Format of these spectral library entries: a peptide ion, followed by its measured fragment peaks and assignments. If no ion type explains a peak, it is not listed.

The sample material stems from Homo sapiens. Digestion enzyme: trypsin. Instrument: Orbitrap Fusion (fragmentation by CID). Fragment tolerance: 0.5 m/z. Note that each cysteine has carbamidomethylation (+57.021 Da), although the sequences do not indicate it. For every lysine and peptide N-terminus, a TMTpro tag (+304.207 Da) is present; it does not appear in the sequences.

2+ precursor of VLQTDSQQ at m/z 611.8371
* [275.0 79] = y(2)
* [362.2 77] = y(3)
* [404.3 254] = b(1)
* [499.5 62] = b(2)-H2O
* [517.4 175] = b(2)
* [578.3 171] = y(5)
* [602.8 999] = precursor-H2O^2+
* [645.4 301] = b(3)
* [646.4 88] = b(3) isotope
* [706.3 99] = y(6)
* [746.5 129] = b(4)
* [747.4 63] = b(4) isotope
* [819.5 203] = y(7)
* [820.5 63] = y(7) isotope
* [861.5 305] = b(5)
* [862.4 100] = b(5) isotope
* [948.5 180] = b(6)
* [949.6 96] = b(6) isotope
* [1076.6 664] = b(7)
* [1077.6 277] = b(7) isotope
Probability correct: 99%

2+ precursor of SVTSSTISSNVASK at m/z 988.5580
* [392.3 180] = b(1)
* [451.4 285] = y(1)
* [491.3 169] = b(2)
* [538.4 525] = y(2)
* [592.4 210] = b(3)
* [609.4 708] = y(3)
* [679.4 187] = b(4)
* [708.5 209] = y(4)
* [748.6 158] = b(5)-H2O
* [766.4 172] = b(5)
* [822.6 264] = y(5)
* [849.5 232] = b(6)-H2O
* [867.5 357] = b(6)
* [909.6 342] = y(6)
* [962.6 777] = b(7)-H2O
* [963.5 114] = b(7)-H2O isotope
* [979.6 999] = precursor-H2O^2+
* [996.6 492] = y(7)
* [997.8 353] = y(7) isotope
* [1067.6 300] = b(8)
* [1109.7 252] = y(8)
* [1136.6 139] = b(9)-H2O
* [1210.8 253] = y(9)
* [1250.8 105] = b(10)-H2O
* [1268.7 232] = b(10)
* [1297.7 274] = y(10)
* [1298.8 108] = y(10) isotope
* [1367.8 728] = b(11)
* [1368.8 197] = b(11) isotope
* [1384.8 292] = y(11)
* [1385.8 110] = y(11) isotope
* [1438.8 564] = b(12)
* [1439.8 140] = b(12) isotope
* [1485.9 375] = y(12)
* [1486.9 152] = y(12) isotope
* [1525.8 192] = b(13)
* [1526.8 104] = b(13) isotope
* [1585.0 157] = y(13)
Probability correct: 99%

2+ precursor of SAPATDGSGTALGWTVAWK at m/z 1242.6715
* [392.2 156] = b(1)
* [451.3 330] = y(1)
* [452.3 126] = y(1) isotope
* [463.3 306] = b(2)
* [631.4 122] = b(4)
* [637.4 522] = y(2)
* [708.4 595] = y(3)
* [807.5 280] = y(4)
* [808.5 149] = y(4) isotope
* [847.4 999] = b(6)
* [848.4 677] = b(6) isotope
* [908.6 358] = y(5)
* [1094.6 125] = y(6)
* [1149.5 133] = b(10)
* [1151.6 612] = y(7)
* [1202.6 194] = b(11)-H2O
* [1203.7 145] = b(11)-H2O isotope
* [1220.5 194] = b(11)
* [1264.7 125] = y(8)
* [1333.7 436] = b(12)
* [1390.7 143] = b(13)
* [1391.7 150] = b(13) isotope
* [1576.8 165] = b(14)
* [1637.9 428] = y(13)
* [1776.9 173] = b(16)
Probability correct: 99%